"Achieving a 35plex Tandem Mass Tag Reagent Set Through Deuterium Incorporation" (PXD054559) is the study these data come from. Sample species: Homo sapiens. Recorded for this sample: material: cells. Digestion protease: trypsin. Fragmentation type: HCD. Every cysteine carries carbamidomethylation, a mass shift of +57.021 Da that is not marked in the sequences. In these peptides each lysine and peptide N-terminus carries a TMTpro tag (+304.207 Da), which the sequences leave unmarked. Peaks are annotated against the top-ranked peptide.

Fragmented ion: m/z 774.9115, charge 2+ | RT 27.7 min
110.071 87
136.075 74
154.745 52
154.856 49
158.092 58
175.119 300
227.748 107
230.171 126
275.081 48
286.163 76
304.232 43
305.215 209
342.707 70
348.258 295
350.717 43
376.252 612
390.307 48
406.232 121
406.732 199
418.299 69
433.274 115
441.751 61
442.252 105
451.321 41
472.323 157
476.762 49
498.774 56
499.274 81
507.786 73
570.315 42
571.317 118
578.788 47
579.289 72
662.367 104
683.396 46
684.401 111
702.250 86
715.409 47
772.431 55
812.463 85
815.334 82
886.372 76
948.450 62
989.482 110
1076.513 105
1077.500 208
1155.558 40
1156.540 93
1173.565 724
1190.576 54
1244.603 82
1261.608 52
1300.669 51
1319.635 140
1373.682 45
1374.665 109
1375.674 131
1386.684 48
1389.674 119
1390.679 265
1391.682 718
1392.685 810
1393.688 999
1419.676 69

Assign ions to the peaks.
175.119 y1; 472.323 y4; 715.409 y7; 772.431 y8; 989.482 y10; 1076.513 y11; 1173.565 y12; 376.252 b1; 948.450 b8; 1077.500 b9; 1190.576 b10; 1261.608 b11; 158.092 y1-NH3; 1155.558 y12-H2O; 1156.540 y12-NH3; 348.258 a1; 275.081 int. GCG; 305.215 tag ion

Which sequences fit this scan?
APSGCGGGELALR
Confidence: firm, 99%